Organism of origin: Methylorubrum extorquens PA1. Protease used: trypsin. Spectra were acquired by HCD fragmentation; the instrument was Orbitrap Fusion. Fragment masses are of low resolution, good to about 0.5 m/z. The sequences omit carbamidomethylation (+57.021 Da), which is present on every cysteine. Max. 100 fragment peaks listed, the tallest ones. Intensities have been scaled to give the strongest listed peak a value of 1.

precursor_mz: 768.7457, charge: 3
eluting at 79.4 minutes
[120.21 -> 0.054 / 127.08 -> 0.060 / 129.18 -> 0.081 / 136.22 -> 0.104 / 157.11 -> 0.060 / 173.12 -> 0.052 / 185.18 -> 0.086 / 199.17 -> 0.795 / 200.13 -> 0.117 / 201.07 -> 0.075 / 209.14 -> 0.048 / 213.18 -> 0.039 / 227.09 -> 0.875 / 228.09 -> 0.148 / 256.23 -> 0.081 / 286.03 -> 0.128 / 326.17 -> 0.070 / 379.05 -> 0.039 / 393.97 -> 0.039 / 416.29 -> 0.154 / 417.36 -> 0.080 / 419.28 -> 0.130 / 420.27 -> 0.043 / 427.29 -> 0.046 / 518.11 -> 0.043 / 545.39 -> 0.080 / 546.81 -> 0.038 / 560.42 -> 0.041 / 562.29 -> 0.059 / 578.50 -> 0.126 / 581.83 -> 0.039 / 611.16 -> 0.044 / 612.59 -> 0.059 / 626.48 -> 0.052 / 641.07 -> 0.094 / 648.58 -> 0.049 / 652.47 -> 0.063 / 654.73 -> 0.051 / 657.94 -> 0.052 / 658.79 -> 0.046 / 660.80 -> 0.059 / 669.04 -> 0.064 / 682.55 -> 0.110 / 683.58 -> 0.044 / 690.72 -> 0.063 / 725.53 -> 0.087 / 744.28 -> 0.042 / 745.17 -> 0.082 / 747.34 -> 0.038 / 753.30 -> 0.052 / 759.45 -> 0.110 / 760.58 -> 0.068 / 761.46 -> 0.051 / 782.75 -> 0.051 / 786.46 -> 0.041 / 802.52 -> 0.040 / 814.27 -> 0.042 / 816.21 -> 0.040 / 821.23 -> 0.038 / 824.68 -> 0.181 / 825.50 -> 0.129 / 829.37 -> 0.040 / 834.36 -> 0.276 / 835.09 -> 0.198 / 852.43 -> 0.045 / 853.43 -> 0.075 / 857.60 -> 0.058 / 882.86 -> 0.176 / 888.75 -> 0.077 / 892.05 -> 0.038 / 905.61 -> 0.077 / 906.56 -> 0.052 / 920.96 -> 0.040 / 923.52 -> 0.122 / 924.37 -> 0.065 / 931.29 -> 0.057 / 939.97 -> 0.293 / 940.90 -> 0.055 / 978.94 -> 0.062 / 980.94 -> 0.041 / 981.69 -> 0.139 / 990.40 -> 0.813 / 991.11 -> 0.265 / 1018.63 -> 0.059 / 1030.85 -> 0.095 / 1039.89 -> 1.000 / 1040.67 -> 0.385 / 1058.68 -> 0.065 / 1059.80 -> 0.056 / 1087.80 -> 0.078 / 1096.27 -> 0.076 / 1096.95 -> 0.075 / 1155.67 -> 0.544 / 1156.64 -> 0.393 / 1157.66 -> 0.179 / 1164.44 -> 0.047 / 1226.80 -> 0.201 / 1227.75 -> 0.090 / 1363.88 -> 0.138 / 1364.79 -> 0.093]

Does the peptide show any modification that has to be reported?
Nope.

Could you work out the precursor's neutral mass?
Neutral mass = 3 × (m/z − 1.00728) = 2303.215 Da.

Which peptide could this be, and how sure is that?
{"ILVTNDDGIHAPGLETLEGIAR": "confident"}

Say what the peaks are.
1039.89 [y20^2]; 227.09 [b2]; 990.40 [y19^2]; 199.17 [a2]; 1155.67 [y11]; 1156.64 [y11 isotope]; 939.97 [y18^2]; 1226.80 [y12]; 882.86 [y17^2]; 416.29 [y4]; 1363.88 [y13]; 578.50 [y11^2]; 923.52 [b9-H2O]; 682.55 [y13^2]; 759.45 [y7]; 1364.79 [y13 isotope]; 1227.75 [y12 isotope]; 545.39 [y5]; 1096.27 [y21^2]; 326.17 [b3]; 760.58 [y7 isotope]; 924.37 [b9-H2O isotope]; 1058.68 [y10]; 652.47 [b13^2]; 157.11 [y1-H2O]; 427.29 [b4]

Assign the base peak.
m/z 1039.89 is y20^2: the last 20 residues (VTNDDGIHAPGLETLEGIAR), charge 2+.

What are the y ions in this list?
y4, y5, y7, y10, y11, y12, y13, y17, y18, y19, y20 and y21.

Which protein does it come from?
5'-nucleotidase SurE (surE, A9VY48), residues 3 to 24.